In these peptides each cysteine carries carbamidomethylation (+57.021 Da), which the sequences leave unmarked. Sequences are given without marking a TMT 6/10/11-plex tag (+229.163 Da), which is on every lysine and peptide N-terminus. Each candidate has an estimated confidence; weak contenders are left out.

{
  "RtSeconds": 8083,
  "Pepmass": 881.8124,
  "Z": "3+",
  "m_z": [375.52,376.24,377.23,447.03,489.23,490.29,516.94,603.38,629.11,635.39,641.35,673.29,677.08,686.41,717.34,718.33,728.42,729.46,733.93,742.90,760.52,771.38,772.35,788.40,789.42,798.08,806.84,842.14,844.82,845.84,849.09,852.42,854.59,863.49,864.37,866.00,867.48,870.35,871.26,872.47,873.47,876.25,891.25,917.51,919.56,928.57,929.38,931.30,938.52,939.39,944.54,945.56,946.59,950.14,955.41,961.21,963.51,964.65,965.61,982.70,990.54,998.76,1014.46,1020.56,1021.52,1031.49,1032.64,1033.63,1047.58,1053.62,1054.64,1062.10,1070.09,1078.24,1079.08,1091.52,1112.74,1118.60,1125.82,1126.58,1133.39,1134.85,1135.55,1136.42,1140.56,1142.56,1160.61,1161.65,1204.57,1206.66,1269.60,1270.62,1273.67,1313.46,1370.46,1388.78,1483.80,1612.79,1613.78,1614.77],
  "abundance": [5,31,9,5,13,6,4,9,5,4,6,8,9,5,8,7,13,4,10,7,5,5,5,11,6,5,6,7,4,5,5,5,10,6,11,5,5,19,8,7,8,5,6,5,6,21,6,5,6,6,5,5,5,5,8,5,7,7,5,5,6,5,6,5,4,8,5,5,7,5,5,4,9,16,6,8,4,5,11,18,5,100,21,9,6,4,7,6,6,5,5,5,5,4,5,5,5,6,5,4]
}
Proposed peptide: VAQLSPLDSETLENEANNIK
P(correct): 99%
Mods: only the fixed ones
Calculated monoisotopic mass: 2642.4169 Da
Mass error: -0.6 ppm
Cleavages seen: 15 of 19
Source protein: Laminin subunit gamma-1 (LAMC1, P11047)
Organism: Homo sapiens
Order taken from the database: V1-L4, P6-L7
Assignments: 376.24 = y1, 377.23 = y1 iso1, 489.23 = y2, 490.29 = y2 iso1, 603.38 = y3, 641.35 = b4, 677.08 = b11-H2O^2, 717.34 = y4, 728.42 = b5, 729.46 = b5 iso1, 771.38 = y5-NH3, 788.40 = y5, 789.42 = y5 iso1, 806.84 = b13^2, 864.37 = b14^2, 917.51 = y6, 928.57 = b15^2, 938.52 = b7, 1014.46 = y7-NH3, 1031.49 = y7, 1032.64 = y7 iso1, 1053.62 = b8, 1054.64 = b8 iso1, 1078.24 = b18^2, 1134.85 = b19^2, 1140.56 = b9, 1142.56 = y8-H2O, 1160.61 = y8, 1161.65 = y8 iso1, 1269.60 = b10, 1273.67 = y9, 1483.80 = b12, 1612.79 = b13, 1613.78 = b13 iso1

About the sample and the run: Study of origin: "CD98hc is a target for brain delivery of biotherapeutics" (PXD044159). In terms of species, the sample is from Homo sapiens. Proteins were digested with trypsin. Which instrument and fragmentation? Orbitrap Fusion and CID. Fragment tolerance: 0.5 m/z.